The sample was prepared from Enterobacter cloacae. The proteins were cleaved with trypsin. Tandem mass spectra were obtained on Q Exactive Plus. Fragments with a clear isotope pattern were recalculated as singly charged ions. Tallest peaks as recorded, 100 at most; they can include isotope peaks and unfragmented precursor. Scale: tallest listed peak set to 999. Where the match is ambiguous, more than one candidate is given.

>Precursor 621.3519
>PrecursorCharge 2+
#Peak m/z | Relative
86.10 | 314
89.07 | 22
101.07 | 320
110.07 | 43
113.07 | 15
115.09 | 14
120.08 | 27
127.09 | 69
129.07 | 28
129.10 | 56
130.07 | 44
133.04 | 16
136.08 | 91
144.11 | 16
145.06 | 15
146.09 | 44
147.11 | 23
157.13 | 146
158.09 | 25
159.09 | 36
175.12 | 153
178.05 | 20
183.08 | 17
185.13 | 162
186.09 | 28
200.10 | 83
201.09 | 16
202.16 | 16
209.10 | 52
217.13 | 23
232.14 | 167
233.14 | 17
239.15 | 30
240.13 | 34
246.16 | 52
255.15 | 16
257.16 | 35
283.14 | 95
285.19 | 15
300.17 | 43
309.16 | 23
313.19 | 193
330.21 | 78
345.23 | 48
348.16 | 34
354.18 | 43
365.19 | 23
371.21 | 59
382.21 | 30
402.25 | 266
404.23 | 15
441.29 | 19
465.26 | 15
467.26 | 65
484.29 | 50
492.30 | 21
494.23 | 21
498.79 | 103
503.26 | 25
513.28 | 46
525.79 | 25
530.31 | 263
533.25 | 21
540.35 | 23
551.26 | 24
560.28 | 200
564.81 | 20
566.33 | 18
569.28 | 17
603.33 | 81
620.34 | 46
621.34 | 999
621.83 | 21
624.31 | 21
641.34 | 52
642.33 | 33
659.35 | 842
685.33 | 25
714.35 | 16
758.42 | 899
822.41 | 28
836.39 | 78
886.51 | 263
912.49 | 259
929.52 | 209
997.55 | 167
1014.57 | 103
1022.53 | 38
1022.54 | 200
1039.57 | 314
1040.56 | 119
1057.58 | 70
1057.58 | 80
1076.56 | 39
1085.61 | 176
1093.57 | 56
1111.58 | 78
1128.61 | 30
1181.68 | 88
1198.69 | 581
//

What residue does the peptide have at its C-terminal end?
Arginine, i.e. R.

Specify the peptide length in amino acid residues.
Residue count: 11.

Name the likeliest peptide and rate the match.
1. IAQK(carb)VEQGLGR (confidence 90%)

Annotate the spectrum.
y7 = 758.42; y6 = 659.35; imm(Q) = 101.07; imm(L/I) = 86.10; y9-H2O = 1039.57; y4 = 402.25; y5 = 530.31; y8-NH3 = 912.49; y8 = 929.52; b3 = 313.19; y2 = 232.14; b2 = 185.13; y1 = 175.12; a2 = 157.13; y9-NH3 = 1040.56; internal AQ = 200.10; y10-NH3 = 1111.58; y9 = 1057.58; b4-NH3 = 467.26; internal AQK(carb) = 371.21; y6-H2O = 641.34; b4 = 484.29; y3 = 345.23; y5-NH3 = 513.28; internal QK(carb) = 300.17; y10 = 1128.61; internal QG = 186.09; y1-NH3 = 158.09; y10 2+ = 564.81; b5-NH3 = 566.33; y2 M+1 = 233.14; y8 2+ = 465.26; a3 = 285.19

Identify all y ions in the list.
y1, y2, y3, y4, y5, y6, y7, y8, y9 and y10.

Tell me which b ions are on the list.
b2, b3 and b4.

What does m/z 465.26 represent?
mz=465.26; ion=y8 2+; description=the last 8 residues (KVEQGLGR), charge 2+

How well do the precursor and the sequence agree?
The deviation from the calculated m/z of 621.3517 is +0.4 ppm.